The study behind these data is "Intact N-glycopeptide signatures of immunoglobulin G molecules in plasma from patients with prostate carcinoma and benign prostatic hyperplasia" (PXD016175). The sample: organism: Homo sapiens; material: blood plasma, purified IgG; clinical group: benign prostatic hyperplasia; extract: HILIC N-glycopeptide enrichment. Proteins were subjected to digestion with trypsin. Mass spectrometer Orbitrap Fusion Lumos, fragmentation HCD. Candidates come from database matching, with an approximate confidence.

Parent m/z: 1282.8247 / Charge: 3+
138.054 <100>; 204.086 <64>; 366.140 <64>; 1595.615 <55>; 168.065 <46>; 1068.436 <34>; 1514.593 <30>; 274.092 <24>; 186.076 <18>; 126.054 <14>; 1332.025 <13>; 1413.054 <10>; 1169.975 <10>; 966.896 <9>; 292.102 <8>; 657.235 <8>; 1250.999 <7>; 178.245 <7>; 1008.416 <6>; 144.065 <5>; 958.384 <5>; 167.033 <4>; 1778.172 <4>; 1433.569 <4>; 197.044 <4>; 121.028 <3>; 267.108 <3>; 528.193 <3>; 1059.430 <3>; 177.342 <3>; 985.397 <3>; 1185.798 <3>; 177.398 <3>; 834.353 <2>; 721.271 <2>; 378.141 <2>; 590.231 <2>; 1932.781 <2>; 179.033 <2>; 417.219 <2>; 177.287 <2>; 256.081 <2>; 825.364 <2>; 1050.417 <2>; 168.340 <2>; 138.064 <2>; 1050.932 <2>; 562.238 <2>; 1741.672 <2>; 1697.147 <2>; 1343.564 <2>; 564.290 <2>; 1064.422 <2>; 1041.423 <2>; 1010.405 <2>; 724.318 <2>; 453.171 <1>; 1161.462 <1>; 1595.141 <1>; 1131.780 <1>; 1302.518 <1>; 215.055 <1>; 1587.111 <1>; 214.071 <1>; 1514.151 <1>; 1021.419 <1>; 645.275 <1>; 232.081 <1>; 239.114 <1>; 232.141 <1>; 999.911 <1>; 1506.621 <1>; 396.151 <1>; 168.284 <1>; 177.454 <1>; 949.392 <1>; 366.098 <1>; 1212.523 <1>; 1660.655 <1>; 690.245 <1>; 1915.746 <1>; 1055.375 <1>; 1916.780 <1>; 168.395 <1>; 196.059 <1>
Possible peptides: {"HEEGHMLN[+1913.6770]C[+57.0215]TC[+57.0215]FGQGR": "90%"}
Calculated mass: 3845.4595 Da; Matched intensity: 70%; Residues the ladder does not order: H1-E2, G13-Q14, G15-R16
Assigned peaks: 232.141 is y2+, 417.219 is y4+, 564.290 is y5+, 724.318 is y6+, 825.364 is y7+, 985.397 is y8+, 1212.523 is y10+, 1343.564 is y11+, 267.108 is b2+, 396.151 is b3+, 453.171 is b4+, 590.231 is b5+, 721.271 is b6+, 834.353 is b7+, 378.141 is b3-H2O+, 239.114 is a2+, 562.238 is a5+, 138.054 is oxonium HexNAc fragment, 144.065 is oxonium HexNAc fragment, 168.065 is oxonium HexNAc-2H2O, 186.076 is oxonium HexNAc-H2O, 204.086 is oxonium HexNAc, 274.092 is oxonium NeuAc-H2O, 292.102 is oxonium NeuAc, 366.140 is oxonium HexHexNAc, 528.193 is oxonium Hex2HexNAc, 657.235 is oxonium HexHexNAcNeuAc, 966.896 is Y0++, 1068.436 is Y1++, 1169.975 is Y2++, 1250.999 is Y3++, 1332.025 is Y4++, 1413.054 is Y5++, 1932.781 is Y0+